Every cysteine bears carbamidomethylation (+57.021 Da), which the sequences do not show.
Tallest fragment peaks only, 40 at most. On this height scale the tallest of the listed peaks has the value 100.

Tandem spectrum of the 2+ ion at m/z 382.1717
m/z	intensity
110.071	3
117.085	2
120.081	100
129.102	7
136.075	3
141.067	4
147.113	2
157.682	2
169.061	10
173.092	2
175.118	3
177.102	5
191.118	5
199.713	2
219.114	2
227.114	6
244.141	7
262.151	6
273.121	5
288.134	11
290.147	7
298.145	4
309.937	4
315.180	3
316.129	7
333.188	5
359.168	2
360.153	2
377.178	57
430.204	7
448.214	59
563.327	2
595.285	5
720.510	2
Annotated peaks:
mz,ion
290.147,y2
377.178,y3
448.214,y4
595.285,y5
298.145,y5^2
169.061,b2
316.129,b3
273.121,y2-NH3
359.168,y3-H2O
360.153,y3-NH3
430.204,y4-H2O
141.067,a2
288.134,a3
191.118,internal-FA-CO
219.114,internal-FA
244.141,internal-SR
315.180,internal-ASR
120.081,imm. F
Best candidate: (-17.03)-QGFASRD
Posterior probability: 95%
Other contenders: none found
PTMs: cyclisation to pyroglutamate on the N-terminus | Precursor error: -1.1 ppm | Bonds covered: 4 of 6 | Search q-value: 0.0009 | Precursor neutral mass: 762.329 Da | Order not shown by the fragments: Q1-G2, R6-D7

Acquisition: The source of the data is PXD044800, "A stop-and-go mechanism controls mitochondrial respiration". The analysed material came from Saccharomyces cerevisiae. The sample: material: mitochondria. The peptides come from proteins digested with trypsin. The mass spectrometer was Orbitrap Exploris 480.